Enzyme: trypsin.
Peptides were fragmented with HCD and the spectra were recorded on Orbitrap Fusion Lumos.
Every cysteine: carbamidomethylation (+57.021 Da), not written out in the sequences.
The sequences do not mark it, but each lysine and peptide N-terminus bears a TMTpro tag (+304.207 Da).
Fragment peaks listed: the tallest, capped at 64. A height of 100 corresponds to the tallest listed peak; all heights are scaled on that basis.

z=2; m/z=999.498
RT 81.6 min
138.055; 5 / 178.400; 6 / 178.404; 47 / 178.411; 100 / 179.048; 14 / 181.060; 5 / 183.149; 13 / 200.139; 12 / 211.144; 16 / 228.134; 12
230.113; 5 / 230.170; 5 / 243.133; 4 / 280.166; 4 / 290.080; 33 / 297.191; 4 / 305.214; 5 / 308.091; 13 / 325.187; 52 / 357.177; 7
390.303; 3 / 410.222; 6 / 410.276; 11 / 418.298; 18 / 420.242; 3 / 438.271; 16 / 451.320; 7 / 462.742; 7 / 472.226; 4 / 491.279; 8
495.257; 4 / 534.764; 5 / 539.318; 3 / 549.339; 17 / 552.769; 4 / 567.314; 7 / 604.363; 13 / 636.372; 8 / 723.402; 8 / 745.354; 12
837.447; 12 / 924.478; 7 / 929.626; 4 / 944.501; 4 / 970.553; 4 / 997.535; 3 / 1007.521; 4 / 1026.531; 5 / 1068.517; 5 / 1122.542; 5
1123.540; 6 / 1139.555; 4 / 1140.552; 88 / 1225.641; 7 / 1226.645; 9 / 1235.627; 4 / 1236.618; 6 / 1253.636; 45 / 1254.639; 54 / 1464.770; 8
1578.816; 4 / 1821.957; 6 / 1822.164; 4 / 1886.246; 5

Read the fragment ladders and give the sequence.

The 2+ precursor ion, m/z 999.498, has neutral mass 1996.981 Da.

y series, read from the C-terminus, starting from water plus a proton (19.018):
y1 179.048: +160.030 = C(+57.02)
y2 308.091: +129.043 = E
y? 745.354: +437.263 = an open gap
The whole peptide (MH+) lies 1252.63 above the last y ion, matching an open gap

b ions in order from the N-terminus, measured from a proton (1.007):
b1 418.298: +417.291 = L/I with the terminal +304.21
b2 549.339: +131.041 = M
b3 636.372: +87.033 = S
b4 723.402: +87.030 = S
b5 837.447: +114.045 = N
b6 924.478: +87.031 = S
b8 1140.552: +216.074 = a gap that may be D + T, or E + S (this step gives no order)
b9 1253.636: +113.084 = L/I

These steps get as far as LMSSNS<216.074>L<437.263>EC, leaving the gaps open. L is written for L/I.

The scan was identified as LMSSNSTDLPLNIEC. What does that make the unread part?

Gap 216.074 -> TD (216.075)
Gap 437.263 -> PLNI (437.264)
The peptide's calculated mass is 1996.977 Da.

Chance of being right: 99%
Ion assignments: 179.048 -> y1, 308.091 -> y2, 745.354 -> y6, 418.298 -> b1, 549.339 -> b2, 636.372 -> b3, 723.402 -> b4, 837.447 -> b5, 924.478 -> b6, 1140.552 -> b8, 1253.636 -> b9, 290.080 -> y2-H2O, 1007.521 -> b7-H2O, 1122.542 -> b8-H2O, 1235.627 -> b9-H2O, 1236.618 -> b9-NH3, 390.303 -> a1, 1225.641 -> a9, 325.187 -> PLN internal, 357.177 -> NIE internal, 438.271 -> LPLN internal, 567.314 -> PLNIE internal, 305.214 -> tag ion, 1123.540 -> b8-H2O+i, 1226.645 -> a9+i, 1254.639 -> b9+i